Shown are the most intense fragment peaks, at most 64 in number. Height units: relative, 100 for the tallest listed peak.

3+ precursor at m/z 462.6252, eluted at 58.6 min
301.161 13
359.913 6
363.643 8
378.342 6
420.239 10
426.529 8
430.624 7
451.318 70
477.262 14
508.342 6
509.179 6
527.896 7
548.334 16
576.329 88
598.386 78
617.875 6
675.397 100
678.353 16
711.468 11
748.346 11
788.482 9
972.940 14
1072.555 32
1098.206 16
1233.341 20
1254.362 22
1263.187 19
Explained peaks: {"y(1)": 451.318, "y(2)": 598.386, "y(3)": 711.468, "b(1)": 420.239, "b(2)": 477.262, "b(3)": 576.329, "b(4)": 675.397, "b(5)": 788.482, "a(3)": 548.334}
Best candidate: (tmtpro)-DGVVLFK(tmtpro)
How sure: high
Modified residues: a TMTpro tag on the N-terminus and a TMTpro tag on K7 | Chemical formula: C53[13C]14H110N10[15N]4O16 | Error: -2.7 ppm | Backbone bonds with an ion: 6 of 6 | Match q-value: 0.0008 | Source protein: Protein disulfide-isomerase (P4HB, P07237) | Position in protein: 201-207 | Organism: Homo sapiens | Measured neutral mass: 1384.854 Da | Order not shown by the fragments: none

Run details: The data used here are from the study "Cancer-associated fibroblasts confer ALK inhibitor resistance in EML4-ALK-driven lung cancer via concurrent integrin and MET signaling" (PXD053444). Biological source: Homo sapiens. The study asks how cancer-associated fibroblasts make EML4-ALK-driven non-small cell lung cancer cells resistant to ALK kinase inhibitors. Cell-type-specific labelling with amino acid precursors (CTAP) was combined with TMTpro 16-plex expression proteomics to compare cancer cells in monoculture and in coculture with fibroblasts, treated with vehicle (DMSO) or an ALK inhibitor, with 4 replicates each. All runs here are high-pH fractions of one multiplexed pool. Experimental condition: run type: fraction series; extract: whole proteome (no phospho-enrichment); tmt channels: vehicle (DMSO) or ALK inhibitor (AL1), monoculture or coculture with fibroblasts, 4 replicates each; fraction: 19. Digestion of the proteins employed trypsin. Instrument: Q Exactive.